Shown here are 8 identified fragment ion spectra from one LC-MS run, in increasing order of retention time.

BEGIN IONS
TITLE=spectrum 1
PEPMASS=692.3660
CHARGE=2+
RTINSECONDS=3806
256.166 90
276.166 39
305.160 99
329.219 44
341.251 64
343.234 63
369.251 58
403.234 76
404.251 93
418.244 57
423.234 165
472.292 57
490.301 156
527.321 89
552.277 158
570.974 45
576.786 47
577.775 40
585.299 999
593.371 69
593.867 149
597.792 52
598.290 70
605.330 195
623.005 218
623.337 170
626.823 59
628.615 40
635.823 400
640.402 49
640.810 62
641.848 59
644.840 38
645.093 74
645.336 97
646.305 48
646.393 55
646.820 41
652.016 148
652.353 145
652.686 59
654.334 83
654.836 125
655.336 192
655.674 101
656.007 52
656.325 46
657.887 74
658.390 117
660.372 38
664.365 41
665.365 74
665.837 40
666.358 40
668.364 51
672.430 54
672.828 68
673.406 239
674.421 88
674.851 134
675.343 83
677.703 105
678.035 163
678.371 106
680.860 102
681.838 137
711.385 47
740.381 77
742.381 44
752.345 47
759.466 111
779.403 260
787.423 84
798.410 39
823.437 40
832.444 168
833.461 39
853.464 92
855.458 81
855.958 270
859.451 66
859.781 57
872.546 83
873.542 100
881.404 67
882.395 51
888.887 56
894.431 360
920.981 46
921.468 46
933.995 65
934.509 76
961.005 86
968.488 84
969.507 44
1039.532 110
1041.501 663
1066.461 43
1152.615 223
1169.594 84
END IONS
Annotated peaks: y2 +TR at 276.17, y3 +F at 423.23, y4 +E at 552.28, y5 +I at 665.37, y6 +N at 779.40, y7 +D at 894.43, y8 +F at 1041.50, y9 +K at 1169.59, y9^2+ at 585.30, y10^2+ +T at 635.82, b3 +ITK at 343.23, b4 +F at 490.30, b5 +D at 605.33, y9-NH3^2+ at 576.79, y10-H2O^2+ at 626.82, b4-H2O at 472.29
Sequence: ITKFDNIEFTR, 99%
Error: -1.4 ppm
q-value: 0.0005
Precursor neutral mass: 1382.717 Da

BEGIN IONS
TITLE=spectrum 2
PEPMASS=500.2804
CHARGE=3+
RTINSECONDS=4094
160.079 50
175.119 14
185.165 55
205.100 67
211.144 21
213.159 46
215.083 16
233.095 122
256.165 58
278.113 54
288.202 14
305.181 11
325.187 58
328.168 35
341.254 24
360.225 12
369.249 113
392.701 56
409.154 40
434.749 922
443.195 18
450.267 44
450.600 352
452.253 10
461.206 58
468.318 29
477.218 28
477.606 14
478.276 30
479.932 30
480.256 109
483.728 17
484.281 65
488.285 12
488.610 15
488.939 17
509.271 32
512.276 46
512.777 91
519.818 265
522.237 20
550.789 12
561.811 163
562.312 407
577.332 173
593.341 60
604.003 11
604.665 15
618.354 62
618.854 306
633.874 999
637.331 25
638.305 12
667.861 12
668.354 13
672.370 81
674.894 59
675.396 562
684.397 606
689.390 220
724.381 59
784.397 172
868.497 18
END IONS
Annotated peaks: y9^2+ at 519.82, y10^2+ +D at 577.33, y11^2+ +L at 633.87, y12^2+ +T at 684.40, b2 +MT at 233.10, b4 +LD at 461.21, y12-H2O^2+ at 675.40, b2-H2O at 215.08, b3-H2O at 328.17, b4-H2O at 443.20, b12-H2O^2+ at 667.86, b12-NH3^2+ at 668.35, a2 at 205.10, int(PI) at 211.14
Sequence: MTLDPVSLRPIEK, 90%
Error: -2.1 ppm
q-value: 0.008
Precursor neutral mass: 1497.819 Da

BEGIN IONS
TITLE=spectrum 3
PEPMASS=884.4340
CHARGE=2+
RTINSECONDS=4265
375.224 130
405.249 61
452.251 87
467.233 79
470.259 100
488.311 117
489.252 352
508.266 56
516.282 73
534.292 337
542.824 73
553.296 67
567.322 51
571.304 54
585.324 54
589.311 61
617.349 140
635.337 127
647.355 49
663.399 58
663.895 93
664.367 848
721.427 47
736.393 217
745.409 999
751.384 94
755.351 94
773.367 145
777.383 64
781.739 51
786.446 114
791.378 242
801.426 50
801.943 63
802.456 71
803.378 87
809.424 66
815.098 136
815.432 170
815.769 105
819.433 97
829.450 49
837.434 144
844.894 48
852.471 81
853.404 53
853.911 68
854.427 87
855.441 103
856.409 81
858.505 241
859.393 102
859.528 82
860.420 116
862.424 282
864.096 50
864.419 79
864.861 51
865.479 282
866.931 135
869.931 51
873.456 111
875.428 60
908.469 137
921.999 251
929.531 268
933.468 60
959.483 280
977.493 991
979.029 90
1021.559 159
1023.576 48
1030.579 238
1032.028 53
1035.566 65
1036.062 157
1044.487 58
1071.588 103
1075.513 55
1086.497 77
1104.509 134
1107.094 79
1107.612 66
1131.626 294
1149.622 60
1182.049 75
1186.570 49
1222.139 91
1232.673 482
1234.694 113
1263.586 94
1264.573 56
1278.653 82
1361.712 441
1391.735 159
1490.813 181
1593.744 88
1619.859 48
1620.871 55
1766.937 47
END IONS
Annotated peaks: y4 at 664.37, y7 +TPD at 977.49, y7^2+ at 489.25, b6 at 589.31, b8 +SD at 791.38, b11 +TPD at 1104.51, b14 +FWR at 1593.74, y7-H2O at 959.48, y10-NH3 at 1263.59, b5-H2O at 470.26, b6-H2O at 571.30, b8-H2O at 773.37, b11-H2O at 1086.50, precursor-H2O^2+ at 875.43
Sequence: STLSVTSDTPDFWRR, 90%
Error: -3.0 ppm
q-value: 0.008
Precursor neutral mass: 1766.853 Da

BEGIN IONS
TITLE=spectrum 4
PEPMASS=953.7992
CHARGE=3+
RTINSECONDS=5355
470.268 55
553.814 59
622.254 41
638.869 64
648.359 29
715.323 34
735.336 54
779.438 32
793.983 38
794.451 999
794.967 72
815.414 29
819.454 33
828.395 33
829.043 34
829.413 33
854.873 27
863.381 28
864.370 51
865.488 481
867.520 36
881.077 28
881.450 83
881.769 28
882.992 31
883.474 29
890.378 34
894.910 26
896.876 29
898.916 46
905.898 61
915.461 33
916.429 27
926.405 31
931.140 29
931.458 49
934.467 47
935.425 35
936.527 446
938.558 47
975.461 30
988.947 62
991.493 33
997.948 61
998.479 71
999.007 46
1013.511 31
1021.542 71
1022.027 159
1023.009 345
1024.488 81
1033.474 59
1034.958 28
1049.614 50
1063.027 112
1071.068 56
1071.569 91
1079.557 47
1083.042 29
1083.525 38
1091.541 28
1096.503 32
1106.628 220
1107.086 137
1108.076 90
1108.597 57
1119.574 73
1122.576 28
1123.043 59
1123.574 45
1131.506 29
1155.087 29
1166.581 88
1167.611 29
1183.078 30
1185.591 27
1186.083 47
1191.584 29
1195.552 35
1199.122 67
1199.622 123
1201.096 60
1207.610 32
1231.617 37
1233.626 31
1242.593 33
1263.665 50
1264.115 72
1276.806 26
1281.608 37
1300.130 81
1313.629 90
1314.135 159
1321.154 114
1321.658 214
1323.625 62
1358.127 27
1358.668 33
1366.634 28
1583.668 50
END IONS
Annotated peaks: y4 at 470.27, y7 +PQV at 794.45, y8 +A at 865.49, y9 +A at 936.53, y10 +L at 1049.61, y11 +G at 1106.63, y11^2+ at 553.81, y13^2+ +GL at 638.87, y20^2+ at 1063.03, y21^2+ +I at 1119.57, y23^2+ +DM at 1242.59, y24^2+ +D at 1300.13, b5 at 622.25, b6 +I at 735.34, b7 +E at 864.37, b13 at 1583.67, b16^2+ +GLG at 905.90, b18^2+ +LA at 997.95, b19^2+ +A at 1033.47, b22^2+ +PQV at 1195.55, b23^2+ +H at 1264.12, b24^2+ +V at 1313.63, y23-H2O^2+ at 1233.63, b16-H2O^2+ at 896.88, b18-H2O^2+ at 988.95, b19-H2O^2+ at 1024.49, b24^2+ iso1 at 1314.14
Sequence: FLDDMIETMKDEDGLGLAAPQVHVSK, 99%
Error: -2.5 ppm
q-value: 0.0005
Precursor neutral mass: 2858.376 Da

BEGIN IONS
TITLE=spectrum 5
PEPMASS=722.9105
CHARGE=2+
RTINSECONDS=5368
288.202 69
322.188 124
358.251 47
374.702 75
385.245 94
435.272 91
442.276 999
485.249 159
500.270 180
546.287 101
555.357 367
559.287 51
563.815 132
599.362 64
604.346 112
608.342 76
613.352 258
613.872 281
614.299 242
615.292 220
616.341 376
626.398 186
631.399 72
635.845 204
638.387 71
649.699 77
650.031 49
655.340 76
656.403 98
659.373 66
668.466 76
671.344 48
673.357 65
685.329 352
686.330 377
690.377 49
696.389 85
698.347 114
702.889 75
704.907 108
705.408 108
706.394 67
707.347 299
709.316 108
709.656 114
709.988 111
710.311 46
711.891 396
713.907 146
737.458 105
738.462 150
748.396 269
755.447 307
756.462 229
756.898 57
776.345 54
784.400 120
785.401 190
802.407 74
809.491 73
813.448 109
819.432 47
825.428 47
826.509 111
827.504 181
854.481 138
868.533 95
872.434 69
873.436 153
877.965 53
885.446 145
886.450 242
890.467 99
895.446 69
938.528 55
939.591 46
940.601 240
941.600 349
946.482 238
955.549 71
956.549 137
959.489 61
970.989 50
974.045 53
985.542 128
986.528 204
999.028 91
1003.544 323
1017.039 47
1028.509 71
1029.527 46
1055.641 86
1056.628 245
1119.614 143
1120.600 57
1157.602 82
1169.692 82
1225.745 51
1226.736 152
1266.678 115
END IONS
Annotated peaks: y2 +IR at 288.20, y4 +PG at 442.28, y5 +L at 555.36, y6 +A at 626.40, y7 +E at 755.45, y8 +L at 868.53, y11 +LST at 1169.69, b6 at 690.38, b7 +E at 819.43, b8 +A at 890.47, b9 +L at 1003.54, b11 +PG at 1157.60, b5-H2O at 559.29, b6-NH3 at 673.36, b7-NH3 at 802.41, b8-H2O at 872.43, b8-NH3 at 873.44, b9-H2O at 985.54, b9-NH3 at 986.53, precursor-H2O^2+ at 713.91
Sequence: QFLSTLEALPGIR, 98%
Error: -1.5 ppm
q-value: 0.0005
Precursor neutral mass: 1443.806 Da

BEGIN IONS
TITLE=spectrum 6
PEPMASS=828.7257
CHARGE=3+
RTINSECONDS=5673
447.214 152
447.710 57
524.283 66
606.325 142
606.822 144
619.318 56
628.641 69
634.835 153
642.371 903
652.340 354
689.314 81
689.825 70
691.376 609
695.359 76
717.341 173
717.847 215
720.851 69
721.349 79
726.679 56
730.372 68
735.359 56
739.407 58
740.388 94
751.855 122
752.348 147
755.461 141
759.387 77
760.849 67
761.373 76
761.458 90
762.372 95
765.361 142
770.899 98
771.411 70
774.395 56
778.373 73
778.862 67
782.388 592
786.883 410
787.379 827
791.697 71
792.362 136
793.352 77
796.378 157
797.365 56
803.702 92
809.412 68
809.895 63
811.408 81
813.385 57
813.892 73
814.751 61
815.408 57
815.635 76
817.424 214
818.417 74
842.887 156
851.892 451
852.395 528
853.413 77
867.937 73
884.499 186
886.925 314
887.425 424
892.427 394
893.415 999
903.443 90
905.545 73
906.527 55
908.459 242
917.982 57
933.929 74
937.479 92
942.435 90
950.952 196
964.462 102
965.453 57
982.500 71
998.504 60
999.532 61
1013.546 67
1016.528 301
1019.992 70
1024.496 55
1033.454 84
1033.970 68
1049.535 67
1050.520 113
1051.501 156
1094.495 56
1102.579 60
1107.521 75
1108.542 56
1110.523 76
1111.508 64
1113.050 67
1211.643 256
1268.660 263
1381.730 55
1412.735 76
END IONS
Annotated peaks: y6 at 796.38, y7 +P at 893.42, y7^2+ at 447.21, y8 +A at 964.46, y9 +S at 1051.50, y13^2+ at 689.31, y16^2+ +PNN at 851.89, b5 at 619.32, b6 +Y at 782.39, b9 +PNN at 1107.52, y9-H2O at 1033.45, y16-H2O^2+ at 842.89, y20-H2O^2+ at 1111.51, b6-NH3 at 765.36, y16^2+ iso1 at 852.40
Sequence: IMFLNYPNNPTGASAPDDFFPR, 90%
Error: -1.1 ppm
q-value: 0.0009
Precursor neutral mass: 2483.155 Da

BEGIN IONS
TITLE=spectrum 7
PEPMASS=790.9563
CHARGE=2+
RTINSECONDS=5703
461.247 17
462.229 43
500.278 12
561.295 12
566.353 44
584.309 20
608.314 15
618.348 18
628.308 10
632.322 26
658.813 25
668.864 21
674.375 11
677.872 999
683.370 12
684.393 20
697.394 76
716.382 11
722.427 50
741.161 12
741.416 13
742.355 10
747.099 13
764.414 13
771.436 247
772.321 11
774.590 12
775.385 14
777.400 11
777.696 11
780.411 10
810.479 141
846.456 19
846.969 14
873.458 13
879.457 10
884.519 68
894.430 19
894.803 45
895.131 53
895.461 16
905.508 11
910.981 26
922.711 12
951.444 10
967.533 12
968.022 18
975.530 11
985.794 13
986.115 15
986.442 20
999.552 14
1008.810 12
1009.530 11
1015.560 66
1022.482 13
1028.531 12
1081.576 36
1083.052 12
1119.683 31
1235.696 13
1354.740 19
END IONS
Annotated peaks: y4 at 462.23, y5 +V at 561.30, y6 +L at 674.38, y7 +P at 771.44, y8 +I at 884.52, y9 +M at 1015.56, y12 +PEI at 1354.74, y12^2+ at 677.87, b5 at 566.35, b6 +M at 697.39, b7 +I at 810.48, b10 +PLV at 1119.68, y12-H2O^2+ at 668.86, int(PEIMI) at 584.31
Sequence: IIPEIMIPLVGTER, 99%
Error: -1.7 ppm
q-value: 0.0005
Precursor neutral mass: 1579.898 Da

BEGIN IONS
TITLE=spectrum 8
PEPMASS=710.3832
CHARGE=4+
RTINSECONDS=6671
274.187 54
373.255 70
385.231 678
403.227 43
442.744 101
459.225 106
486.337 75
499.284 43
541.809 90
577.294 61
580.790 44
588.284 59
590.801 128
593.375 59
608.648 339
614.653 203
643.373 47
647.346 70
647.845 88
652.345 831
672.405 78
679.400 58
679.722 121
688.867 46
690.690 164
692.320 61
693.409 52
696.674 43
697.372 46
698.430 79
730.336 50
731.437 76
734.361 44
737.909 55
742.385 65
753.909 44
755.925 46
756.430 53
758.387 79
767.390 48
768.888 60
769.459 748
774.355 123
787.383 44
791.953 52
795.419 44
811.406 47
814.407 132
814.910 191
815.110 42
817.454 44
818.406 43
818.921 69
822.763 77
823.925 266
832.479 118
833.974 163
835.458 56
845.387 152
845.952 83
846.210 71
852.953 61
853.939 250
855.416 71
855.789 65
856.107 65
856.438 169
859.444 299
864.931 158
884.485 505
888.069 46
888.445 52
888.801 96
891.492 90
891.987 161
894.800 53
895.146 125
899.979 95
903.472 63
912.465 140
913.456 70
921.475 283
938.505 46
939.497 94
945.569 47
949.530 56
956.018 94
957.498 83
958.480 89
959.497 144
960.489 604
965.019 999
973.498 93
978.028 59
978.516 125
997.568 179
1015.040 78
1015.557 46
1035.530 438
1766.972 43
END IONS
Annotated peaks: y2 +VR at 274.19, y3 +V at 373.26, y4 +L at 486.34, y6 +GE at 672.41, y7 +P at 769.46, y7^2+ at 385.23, y8 +D at 884.49, y8^2+ at 442.74, y9 +L at 997.57, y9^2+ at 499.28, y25^3+ at 894.80, b16^2+ at 814.41, b17^2+ +T at 864.93, b18^2+ +L at 921.48, b19^2+ +L at 978.03, b20^2+ +D at 1035.53, b18-H2O^2+ at 912.47, b16^2+ iso1 at 814.91
Sequence: GVDGEFGVLTGHTPFITLLDPGELVVR, 90%
Error: +2.6 ppm
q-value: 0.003
Precursor neutral mass: 2837.504 Da

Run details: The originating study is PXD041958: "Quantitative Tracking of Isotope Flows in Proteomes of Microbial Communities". Chemoautotrophic acid mine drainage biofilms grown in laboratory bioreactors with (15NH4)2SO4 as nitrogen source; whole-cell protein extract digested and analysed by LC-MS/MS on an LTQ Orbitrap Velos with Orbitrap MS2. Sample conditions: organism: acid mine drainage microbial community; material: biofilm; time: time point 0; setting: laboratory bioreactor, 40 °C, aerobic. Enzyme used for proteolysis: trypsin. Fragmentation: CID; instrument: LTQ Orbitrap Velos.